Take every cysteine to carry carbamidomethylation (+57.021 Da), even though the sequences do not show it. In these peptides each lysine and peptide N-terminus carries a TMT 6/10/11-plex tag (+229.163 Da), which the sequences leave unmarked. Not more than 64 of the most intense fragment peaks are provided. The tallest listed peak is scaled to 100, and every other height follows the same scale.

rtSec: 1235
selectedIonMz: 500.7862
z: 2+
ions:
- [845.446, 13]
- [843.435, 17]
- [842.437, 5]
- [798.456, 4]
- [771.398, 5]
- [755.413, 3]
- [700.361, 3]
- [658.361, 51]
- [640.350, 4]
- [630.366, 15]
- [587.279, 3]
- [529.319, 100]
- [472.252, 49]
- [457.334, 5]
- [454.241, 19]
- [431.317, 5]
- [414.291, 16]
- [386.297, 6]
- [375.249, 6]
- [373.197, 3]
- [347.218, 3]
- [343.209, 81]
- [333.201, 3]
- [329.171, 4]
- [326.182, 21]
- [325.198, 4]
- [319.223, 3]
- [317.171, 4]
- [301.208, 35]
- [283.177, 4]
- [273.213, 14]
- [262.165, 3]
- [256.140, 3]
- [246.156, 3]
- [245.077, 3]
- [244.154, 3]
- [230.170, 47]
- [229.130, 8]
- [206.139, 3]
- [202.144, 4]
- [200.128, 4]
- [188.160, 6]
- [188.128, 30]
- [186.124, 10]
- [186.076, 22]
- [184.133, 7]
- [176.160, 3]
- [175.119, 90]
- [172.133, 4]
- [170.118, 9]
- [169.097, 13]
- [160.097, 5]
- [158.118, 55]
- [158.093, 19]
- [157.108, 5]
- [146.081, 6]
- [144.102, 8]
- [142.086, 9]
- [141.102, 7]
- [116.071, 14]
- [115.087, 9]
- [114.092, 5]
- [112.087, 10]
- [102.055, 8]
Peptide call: ALDEPAR
Probability: 99%
Precursor mass error: +2.6 ppm
Matched intensity: 68%
Bonds covered: 6 of 6
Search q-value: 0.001
Organism: Mus musculus
Order not fixed by the main ion series: none
Identified fragments: 175.12: y(1) | 246.16: y(2) | 343.21: y(3) | 472.25: y(4) | 587.28: y(5) | 700.36: y(6) | 301.21: b(1) | 414.29: b(2) | 529.32: b(3) | 658.36: b(4) | 755.41: b(5) | 157.11: y(1)-H2O | 158.09: y(1)-NH3 | 229.13: y(2)-NH3 | 325.20: y(3)-H2O | 326.18: y(3)-NH3 | 454.24: y(4)-H2O | 640.35: b(4)-H2O | 273.21: a(1) | 386.30: a(2) | 630.37: a(4) | 141.10: PA-CO internal | 169.10: PA internal | 245.08: DE internal | 102.06: immonium E | 112.09: immonium R-NH3 | 230.17: cleaved tag

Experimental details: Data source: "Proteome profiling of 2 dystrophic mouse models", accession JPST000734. Organism of origin: Mus musculus. Experimental condition: strain: C57BL/6 background; material: tibialis anterior muscle; health: mixed: healthy and Duchenne muscular dystrophy models; time: 80 weeks of age; multiplexed genotypes: wild type, mdx, mdx52 (3 mice each); fraction: IEF fraction 36. Peptides were generated by digestion with trypsin. MS/MS on Q Exactive, fragmentation by HCD.